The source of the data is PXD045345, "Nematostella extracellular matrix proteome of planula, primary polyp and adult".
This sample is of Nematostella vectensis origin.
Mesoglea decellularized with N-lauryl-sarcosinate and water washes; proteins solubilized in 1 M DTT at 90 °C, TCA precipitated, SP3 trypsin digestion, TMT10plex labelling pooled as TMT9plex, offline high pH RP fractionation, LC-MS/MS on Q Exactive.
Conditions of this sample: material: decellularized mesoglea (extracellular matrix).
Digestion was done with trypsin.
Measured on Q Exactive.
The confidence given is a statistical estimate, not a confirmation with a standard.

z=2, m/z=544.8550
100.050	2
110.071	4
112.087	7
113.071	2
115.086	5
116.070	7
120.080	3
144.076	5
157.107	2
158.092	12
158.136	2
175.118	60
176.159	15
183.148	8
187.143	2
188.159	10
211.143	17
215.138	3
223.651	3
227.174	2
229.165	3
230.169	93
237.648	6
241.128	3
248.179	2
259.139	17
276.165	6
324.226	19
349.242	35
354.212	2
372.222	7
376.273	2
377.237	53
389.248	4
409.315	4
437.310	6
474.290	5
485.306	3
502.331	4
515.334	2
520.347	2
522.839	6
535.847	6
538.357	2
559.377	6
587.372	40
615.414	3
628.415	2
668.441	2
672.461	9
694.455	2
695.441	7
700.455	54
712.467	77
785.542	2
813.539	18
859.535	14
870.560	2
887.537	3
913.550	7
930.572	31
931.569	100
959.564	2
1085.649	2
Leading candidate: (+229.16)-FPLLLTR
Posterior probability: 0.99
Lower-ranked matches: none in contention
Modifications: a TMT 6/10/11-plex tag on the N-terminus | Monoisotopic mass: 1087.6957 Da | Precursor error: -0.2 ppm | Explained intensity: 71% | Cleavages seen: 6 of 6 | Stretches of unproven order: none
Ion assignments:
- 112.087: Imm-R-NH3
- 120.080: Imm-F
- 157.107: y1-H2O
- 158.092: y1-NH3
- 175.118: y1
- 183.148: int PL-CO
- 187.143: int LT-CO
- 211.143: int PL
- 215.138: int LT
- 227.174: int LL
- 230.169: intact tag
- 259.139: y2-NH3
- 276.165: y2
- 324.226: int PLL
- 349.242: a1
- 372.222: y3-NH3
- 377.237: b1
- 389.248: y3
- 437.310: int PLLL
- 474.290: b2
- 485.306: y4-NH3
- 502.331: y4
- 535.847: prec-H2O++
- 538.357: int PLLLT
- 559.377: a3
- 587.372: b3
- 615.414: y5
- 672.461: a4
- 694.455: y6-H2O
- 695.441: y6-NH3
- 700.455: b4
- 712.467: y6
- 785.542: a5
- 813.539: b5